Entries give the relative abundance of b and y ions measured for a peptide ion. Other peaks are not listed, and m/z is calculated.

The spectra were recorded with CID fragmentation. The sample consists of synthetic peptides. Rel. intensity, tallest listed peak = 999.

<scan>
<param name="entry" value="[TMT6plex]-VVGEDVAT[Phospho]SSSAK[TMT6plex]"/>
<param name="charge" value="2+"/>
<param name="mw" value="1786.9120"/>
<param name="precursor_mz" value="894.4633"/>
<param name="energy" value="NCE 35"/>
<mz_array>329.239 376.276 428.307 447.313 480.734 485.328 530.268 534.345 587.781 614.371 621.377 652.303 708.409 729.398 730.348 828.466 899.504 960.460 1059.528 1080.518 1167.550 1174.555 1254.582 1360.620 1412.651 1459.688</mz_array>
<intensity_array>150 480 539 110 10 40 30 310 60 100 130 70 659 809 250 999 140 50 270 60 40 50 20 80 110 60</intensity_array>
<annotation>"b1" "y1" "b2" "y2" "y7++" "b3" "y8++" "y3" "y9++" "b4" "y4" "y10++" "y5" "b5" "y12++" "b6" "b7" "y7" "y8" "b8" "b9" "y9" "b10" "y11" "b12" "y12"</annotation>
</scan>

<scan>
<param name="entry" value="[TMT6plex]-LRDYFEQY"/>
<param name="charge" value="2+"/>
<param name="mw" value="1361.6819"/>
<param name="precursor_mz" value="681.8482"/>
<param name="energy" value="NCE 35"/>
<mz_array>310.140 343.254 389.226 439.182 462.761 499.355 510.725 527.282 586.251 591.311 614.382 749.314 777.446 924.514 1020.442 1053.557 1181.615</mz_array>
<intensity_array>20 10 20 20 60 30 20 390 20 999 360 80 30 60 20 140 30</intensity_array>
<annotation>"y2" "b1" "b4++" "y3" "b5++" "b2" "y7++" "b6++" "y4" "b7++" "b3" "y5" "b4" "b5" "y7" "b6" "b7"</annotation>
</scan>

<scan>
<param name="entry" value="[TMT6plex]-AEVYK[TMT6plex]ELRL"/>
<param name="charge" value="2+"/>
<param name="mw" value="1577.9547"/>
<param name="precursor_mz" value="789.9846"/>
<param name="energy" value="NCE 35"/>
<mz_array>288.203 301.207 401.287 430.250 525.323 525.829 529.318 530.330 575.363 589.845 639.885 646.387 692.382 724.437 887.588 1049.640 1050.651 1149.719 1178.682 1278.762 1291.766</mz_array>
<intensity_array>160 90 410 280 40 30 120 70 110 170 60 190 60 999 90 100 230 190 559 110 60</intensity_array>
<annotation>"y2" "b1" "y3" "b2" "b5++" "y6++" "b3" "y4" "y7++" "b6++" "y8++" "b7++" "b4" "b8++" "y5" "b5" "y6" "y7" "b6" "y8" "b7"</annotation>
</scan>